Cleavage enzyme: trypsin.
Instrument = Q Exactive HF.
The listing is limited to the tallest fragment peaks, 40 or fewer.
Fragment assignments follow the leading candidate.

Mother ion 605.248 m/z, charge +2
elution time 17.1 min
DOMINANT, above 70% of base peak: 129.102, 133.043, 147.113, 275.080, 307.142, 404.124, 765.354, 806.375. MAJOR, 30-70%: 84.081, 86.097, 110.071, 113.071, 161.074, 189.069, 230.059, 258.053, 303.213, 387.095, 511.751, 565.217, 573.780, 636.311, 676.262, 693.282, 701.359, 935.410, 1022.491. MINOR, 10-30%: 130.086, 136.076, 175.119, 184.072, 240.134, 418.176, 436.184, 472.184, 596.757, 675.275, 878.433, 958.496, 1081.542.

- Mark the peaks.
  84.081 is immonium K-NH3; 86.097 is immonium L/I; 129.102 is y1-H2O; 130.086 is y1-NH3; 133.043 is a1; 147.113 is y1; 258.053 is b2-NH3; 275.080 is b2; 307.142 is y2; 387.095 is b3-NH3; 404.124 is b3; 418.176 is y3-H2O; 436.184 is y3; 675.275 is y5-H2O; 676.262 is y5-NH3; 693.282 is y5; 806.375 is y6; 935.410 is y7

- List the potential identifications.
  C[Carbamidomethyl]NELQEEC[Carbamidomethyl]K (prob. 99%)
Probably co-isolated: GMGSIEAM[Oxidation]DRK, charge 2, m/z 605.78; its peaks: 189.069 is b2; 303.213 is y2; 636.311 is y5; 765.354 is y6; 878.433 is y7; 1022.491 is y9